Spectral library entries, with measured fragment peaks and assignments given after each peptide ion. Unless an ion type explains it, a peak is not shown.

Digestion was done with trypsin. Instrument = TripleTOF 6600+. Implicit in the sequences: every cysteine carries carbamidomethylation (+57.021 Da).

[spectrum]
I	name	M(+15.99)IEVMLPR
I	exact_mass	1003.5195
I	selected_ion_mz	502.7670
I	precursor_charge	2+
Ion m/z & abundance & assignment \\
233.13 & 58 & a2 \\
261.13 & 23 & b2 \\
272.17 & 23 & y2 \\
390.17 & 15 & b3 \\
516.29 & 38 & y4 \\
615.37 & 63 & y5 \\
733.36 & 15 & b6 \\
744.41 & 100 & y6 \\
Estimated probability: 0.98

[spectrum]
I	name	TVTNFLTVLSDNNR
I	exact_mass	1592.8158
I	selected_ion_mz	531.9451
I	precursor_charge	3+
Ion m/z & abundance & assignment \\
173.13 & 46 & a2 \\
215.14 & 15 & int LT \\
216.10 & 15 & int TN \\
303.14 & 23 & y5^2 \\
416.22 & 15 & b4 \\
518.23 & 23 & y4 \\
563.28 & 23 & b5 \\
605.26 & 92 & y5 \\
658.36 & 31 & b6-18 \\
659.35 & 15 & b6-17 \\
688.35 & 31 & y12-18^2 \\
718.34 & 100 & y6 \\
759.42 & 62 & b7-18 \\
760.40 & 15 & b7-17 \\
777.40 & 15 & b7 \\
799.40 & 8 & y7-18 \\
817.42 & 15 & y7 \\
876.48 & 15 & b8 \\
918.46 & 23 & y8 \\
1178.61 & 7 & y10 \\
Estimated probability: 0.99

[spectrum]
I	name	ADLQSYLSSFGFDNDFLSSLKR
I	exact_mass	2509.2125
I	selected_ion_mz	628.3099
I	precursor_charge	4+
Ion m/z & abundance & assignment \\
120.08 & 77 & F immonium \\
136.07 & 8 & Y immonium \\
159.07 & 8 & a2 \\
175.12 & 10 & y1 \\
177.10 & 18 & int FG-28 \\
205.10 & 10 & int FG \\
251.10 & 8 & int SY \\
364.18 & 13 & int SYL \\
497.24 & 15 & b5-18 \\
590.37 & 20 & y5 \\
660.30 & 16 & b6-18 \\
678.30 & 21 & b6 \\
703.45 & 26 & y6 \\
791.40 & 15 & b7 \\
816.90 & 20 & y14^2 \\
850.52 & 23 & y7 \\
860.42 & 36 & y15^2 \\
916.97 & 10 & y16^2 \\
947.44 & 5 & b9-18 \\
965.46 & 5 & b9 \\
965.53 & 18 & y8 \\
1033.01 & 5 & y18-18^2 \\
1042.02 & 5 & y18^2 \\
1079.59 & 8 & y9 \\
1194.60 & 20 & y10 \\
1341.67 & 29 & y11 \\
1398.70 & 100 & y12 \\
1545.79 & 40 & y13 \\
Estimated probability: 0.99